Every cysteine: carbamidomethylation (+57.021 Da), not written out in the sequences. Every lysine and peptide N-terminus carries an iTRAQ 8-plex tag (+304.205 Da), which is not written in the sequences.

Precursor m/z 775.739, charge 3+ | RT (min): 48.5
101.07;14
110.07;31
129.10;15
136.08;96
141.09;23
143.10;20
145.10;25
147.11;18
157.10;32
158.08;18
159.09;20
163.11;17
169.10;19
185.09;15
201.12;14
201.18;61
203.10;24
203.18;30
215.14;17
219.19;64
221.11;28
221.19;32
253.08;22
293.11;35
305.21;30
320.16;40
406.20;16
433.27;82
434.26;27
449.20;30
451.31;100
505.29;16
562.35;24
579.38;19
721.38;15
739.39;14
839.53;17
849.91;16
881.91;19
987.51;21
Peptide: EAFSLFDKDGDGTITT, probability 0.80
Precursor neutral mass: 2324.195 Da
Ion assignments:
101.07;14 [?]
110.07;31 [?]
129.10;15 [?]
136.08;96 [?]
141.09;23 [?]
143.10;20 [?]
145.10;25 [?]
147.11;18 [?]
157.10;32 [?]
158.08;18 [?]
159.09;20 [?]
163.11;17 [?]
169.10;19 [?]
185.09;15 [?]
201.12;14 [?]
201.18;61 [?]
203.10;24 [y2-H2O]
203.18;30 [?]
215.14;17 [?]
219.19;64 [?]
221.11;28 [y2]
221.19;32 [?]
253.08;22 [?]
293.11;35 [?]
305.21;30 [?]
320.16;40 [?]
406.20;16 [?]
433.27;82 [?]
434.26;27 [b1]
449.20;30 [?]
451.31;100 [?]
505.29;16 [b2]
562.35;24 [?]
579.38;19 [?]
721.38;15 [b4-H2O]
739.39;14 [b4]
839.53;17 [?]
849.91;16 [?]
881.91;19 [?]
987.51;21 [b13-H2O++]

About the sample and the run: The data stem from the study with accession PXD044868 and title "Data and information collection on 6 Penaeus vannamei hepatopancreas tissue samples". Species: Penaeus vannamei. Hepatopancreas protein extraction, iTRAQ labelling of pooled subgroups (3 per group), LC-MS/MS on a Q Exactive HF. Conditions of this sample: material: hepatopancreas; treatment: white spot syndrome virus infection; time: 12 h post infection. The digesting enzyme was trypsin. What were the spectra measured on? Q Exactive HF.